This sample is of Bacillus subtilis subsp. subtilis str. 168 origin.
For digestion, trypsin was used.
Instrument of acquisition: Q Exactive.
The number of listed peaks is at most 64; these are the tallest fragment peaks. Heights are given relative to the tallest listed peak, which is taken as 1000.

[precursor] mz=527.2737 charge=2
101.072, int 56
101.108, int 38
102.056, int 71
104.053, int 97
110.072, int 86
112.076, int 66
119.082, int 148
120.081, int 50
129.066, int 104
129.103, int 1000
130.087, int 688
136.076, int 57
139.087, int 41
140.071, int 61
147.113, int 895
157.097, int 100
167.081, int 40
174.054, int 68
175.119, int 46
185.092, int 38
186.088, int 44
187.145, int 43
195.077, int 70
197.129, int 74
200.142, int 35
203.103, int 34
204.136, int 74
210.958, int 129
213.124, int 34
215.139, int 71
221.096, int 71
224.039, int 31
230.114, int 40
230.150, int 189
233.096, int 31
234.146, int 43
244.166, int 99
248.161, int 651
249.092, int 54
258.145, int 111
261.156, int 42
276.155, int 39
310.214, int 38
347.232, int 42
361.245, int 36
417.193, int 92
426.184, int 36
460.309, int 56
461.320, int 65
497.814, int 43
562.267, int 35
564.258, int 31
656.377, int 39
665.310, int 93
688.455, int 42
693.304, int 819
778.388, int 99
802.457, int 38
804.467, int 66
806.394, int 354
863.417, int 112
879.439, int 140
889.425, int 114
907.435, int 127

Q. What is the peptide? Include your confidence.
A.
* MERFEITK (99%)

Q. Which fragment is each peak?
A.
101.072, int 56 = n/a
101.108, int 38 = K immonium
102.056, int 71 = E immonium
104.053, int 97 = M immonium
110.072, int 86 = n/a
112.076, int 66 = n/a
119.082, int 148 = n/a
120.081, int 50 = F immonium
129.066, int 104 = n/a
129.103, int 1000 = y1-H2O
130.087, int 688 = y1-NH3
136.076, int 57 = n/a
139.087, int 41 = n/a
140.071, int 61 = n/a
147.113, int 895 = y1
157.097, int 100 = n/a
167.081, int 40 = n/a
174.054, int 68 = n/a
175.119, int 46 = n/a
185.092, int 38 = n/a
186.088, int 44 = n/a
187.145, int 43 = int(IT-CO)
195.077, int 70 = n/a
197.129, int 74 = int(IT-H2O)
200.142, int 35 = n/a
203.103, int 34 = n/a
204.136, int 74 = n/a
210.958, int 129 = n/a
213.124, int 34 = n/a
215.139, int 71 = int(IT)
221.096, int 71 = n/a
224.039, int 31 = n/a
230.114, int 40 = n/a
230.150, int 189 = y2-H2O
233.096, int 31 = a2
234.146, int 43 = n/a
244.166, int 99 = n/a
248.161, int 651 = y2
249.092, int 54 = n/a
258.145, int 111 = n/a
261.156, int 42 = n/a
276.155, int 39 = n/a
310.214, int 38 = n/a
347.232, int 42 = n/a
361.245, int 36 = y3
417.193, int 92 = b3
426.184, int 36 = n/a
460.309, int 56 = n/a
461.320, int 65 = n/a
497.814, int 43 = n/a
562.267, int 35 = n/a
564.258, int 31 = b4
656.377, int 39 = n/a
665.310, int 93 = a5
688.455, int 42 = n/a
693.304, int 819 = b5
778.388, int 99 = a6
802.457, int 38 = n/a
804.467, int 66 = n/a
806.394, int 354 = b6
863.417, int 112 = n/a
879.439, int 140 = a7
889.425, int 114 = b7-H2O
907.435, int 127 = b7

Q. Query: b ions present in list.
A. b3, b4, b5, b6 and b7.

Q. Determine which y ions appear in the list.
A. y1, y2 and y3.

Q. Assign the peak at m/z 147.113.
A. m/z 147.113 is due to y1, that is, the last residue (K), charge 1+.